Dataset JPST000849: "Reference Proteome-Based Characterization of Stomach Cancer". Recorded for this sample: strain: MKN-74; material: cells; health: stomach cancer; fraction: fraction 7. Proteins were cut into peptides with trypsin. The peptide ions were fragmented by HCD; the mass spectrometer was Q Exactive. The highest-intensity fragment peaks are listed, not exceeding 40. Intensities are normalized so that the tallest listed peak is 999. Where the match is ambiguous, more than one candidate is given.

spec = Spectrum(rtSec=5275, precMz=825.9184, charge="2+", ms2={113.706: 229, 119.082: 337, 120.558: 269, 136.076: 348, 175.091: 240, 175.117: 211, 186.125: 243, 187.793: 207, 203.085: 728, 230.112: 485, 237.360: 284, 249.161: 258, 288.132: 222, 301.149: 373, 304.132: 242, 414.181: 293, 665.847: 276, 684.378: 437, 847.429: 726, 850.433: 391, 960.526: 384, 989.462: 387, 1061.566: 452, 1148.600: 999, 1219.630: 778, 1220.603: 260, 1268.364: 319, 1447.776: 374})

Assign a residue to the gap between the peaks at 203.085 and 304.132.
Observed 101.047, residue mass 101.048, matched to threonine (T).

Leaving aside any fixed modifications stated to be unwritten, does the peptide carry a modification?
Yes, specifically a heavy SILAC label on K15.

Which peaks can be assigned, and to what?
* 684.378 = y6
* 847.429 = y7 +Y
* 960.526 = y8 +L
* 1061.566 = y9 +T
* 1148.600 = y10 +S
* 1219.630 = y11 +A
* 203.085 = b2 +MA
* 304.132 = b3 +T
* 665.847 = y12-NH3(2+)
* 414.181 = b4-H2O
* 175.091 = a2
* 230.112 = int TQ
* 301.149 = int ATQ
* 136.076 = Imm-Y

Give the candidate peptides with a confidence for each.
MATQASTLYSNNITK[Label:13C(6)15N(2)] (very high, 99%)

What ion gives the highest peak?
The peak at m/z 1148.600 comes from y10, that is, the last 10 residues (STLYSNNITK), charge 1+.